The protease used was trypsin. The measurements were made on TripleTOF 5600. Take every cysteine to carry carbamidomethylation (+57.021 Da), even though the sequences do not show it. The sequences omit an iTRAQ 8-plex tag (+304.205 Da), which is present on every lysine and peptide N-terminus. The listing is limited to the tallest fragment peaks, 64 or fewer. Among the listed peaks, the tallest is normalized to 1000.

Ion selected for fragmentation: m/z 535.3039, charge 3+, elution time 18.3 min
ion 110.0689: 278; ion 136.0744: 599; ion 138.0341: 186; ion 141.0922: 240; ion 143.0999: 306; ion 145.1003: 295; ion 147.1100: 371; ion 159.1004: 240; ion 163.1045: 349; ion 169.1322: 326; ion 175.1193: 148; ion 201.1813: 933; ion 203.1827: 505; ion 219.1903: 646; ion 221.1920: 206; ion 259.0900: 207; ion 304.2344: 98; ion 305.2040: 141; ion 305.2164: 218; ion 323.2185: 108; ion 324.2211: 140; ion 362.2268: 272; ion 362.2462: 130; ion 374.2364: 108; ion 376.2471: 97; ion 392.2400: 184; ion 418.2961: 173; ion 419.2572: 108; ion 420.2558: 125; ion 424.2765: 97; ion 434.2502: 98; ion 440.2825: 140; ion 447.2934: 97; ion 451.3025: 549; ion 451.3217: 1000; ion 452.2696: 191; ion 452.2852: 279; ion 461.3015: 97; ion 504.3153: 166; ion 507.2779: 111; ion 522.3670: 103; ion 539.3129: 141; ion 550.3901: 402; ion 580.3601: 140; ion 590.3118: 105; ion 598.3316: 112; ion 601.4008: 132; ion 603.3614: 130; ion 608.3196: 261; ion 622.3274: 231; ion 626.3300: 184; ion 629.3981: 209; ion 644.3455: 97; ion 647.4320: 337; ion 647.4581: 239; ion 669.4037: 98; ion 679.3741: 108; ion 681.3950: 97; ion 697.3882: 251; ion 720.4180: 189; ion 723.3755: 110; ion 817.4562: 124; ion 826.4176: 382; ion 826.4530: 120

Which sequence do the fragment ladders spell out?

Precursor m/z 535.3039 at 3+ works out to 1602.890 Da neutral mass.

y ions: C-terminus first, starting mass water plus a proton (19.018):
y1 451.3217: +432.3039 = K(+304.21)
y2 550.3901: +99.0684 = V
y3 647.4320: +97.0419 = P
The last y ion falls 956.47 short of MH+, which corresponds to an unread stretch

Stepping through the b ions from the N-terminus, beginning from a proton (1.007):
b1 452.2852: +451.2779 = F with the terminal +304.21
b2 539.3129: +87.0277 = S
b4 697.3882: +158.0753 = tentatively A + S, or G + T, order unknown
b5 826.4176: +129.0294 = E

Across the two ladders, b 826.4176 to the complement of y 647.4320: 131.05 = M

The steps fix FS[158.0753 Da]EMPVK, where a mass stands for residues that they leave open.

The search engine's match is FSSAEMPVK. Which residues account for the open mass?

158.0753 Da is SA, whose residues add up to 158.069.
Whole peptide: calculated 1602.890 Da, measured 1602.890.

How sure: 99%
Labelled peaks:
- y3^2, 324.22
- y1, 451.32
- b1, 452.29
- b2, 539.31
- y2, 550.39
- y3, 647.43
- b4-18, 679.37
- b4, 697.39
- b5, 826.42